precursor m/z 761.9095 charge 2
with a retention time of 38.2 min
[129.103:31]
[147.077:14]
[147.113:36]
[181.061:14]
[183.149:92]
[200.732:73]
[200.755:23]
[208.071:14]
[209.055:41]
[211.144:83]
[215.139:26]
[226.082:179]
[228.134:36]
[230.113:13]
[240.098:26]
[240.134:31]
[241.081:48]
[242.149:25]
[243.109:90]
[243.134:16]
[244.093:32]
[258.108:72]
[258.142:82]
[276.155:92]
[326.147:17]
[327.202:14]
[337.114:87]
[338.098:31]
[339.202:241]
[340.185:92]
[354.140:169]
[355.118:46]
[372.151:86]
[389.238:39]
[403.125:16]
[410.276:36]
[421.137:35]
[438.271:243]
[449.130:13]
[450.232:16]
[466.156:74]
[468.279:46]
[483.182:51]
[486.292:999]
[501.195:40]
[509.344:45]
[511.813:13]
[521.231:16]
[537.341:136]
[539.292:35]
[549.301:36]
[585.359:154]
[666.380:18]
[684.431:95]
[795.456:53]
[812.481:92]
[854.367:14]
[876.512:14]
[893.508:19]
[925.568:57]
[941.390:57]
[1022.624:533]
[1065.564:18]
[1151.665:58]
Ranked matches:
1. ENQEPLQVVPLEK | 99%
Modifications: none; Elemental formula: C67H111N17O23; Bonds covered: 11 of 12; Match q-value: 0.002
Peak annotations: 147.113: y1+; 276.155: y2+; 389.238: y3+; 486.292: y4+; 585.359: y5+; 684.431: y6+; 812.481: y7+; 925.568: y8+; 1022.624: y9+; 511.813: y9++; 1151.665: y10+; 244.093: b2+; 372.151: b3+; 501.195: b4+; 129.103: y1-H2O+; 258.142: y2-H2O+; 468.279: y4-H2O+; 795.456: y7-NH3+; 226.082: b2-H2O+; 354.140: b3-H2O+; 483.182: b4-H2O+; 183.149: int. PL-CO; 211.144: int. PL; 215.139: int. LE-CO; 228.134: int. QV; 230.113: int. QE-CO; 240.098: int. QE-H2O; 242.149: int. LQ; 243.109: int. NQ; 243.134: int. LE; 258.108: int. QE; 327.202: int. QVV; 339.202: int. PLQ; 340.185: int. EPL; 438.271: int. PLQV; 537.341: int. PLQVV

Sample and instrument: organism=Apis mellifera. The enzyme used for digestion was trypsin. What were the spectra measured on? Q Exactive.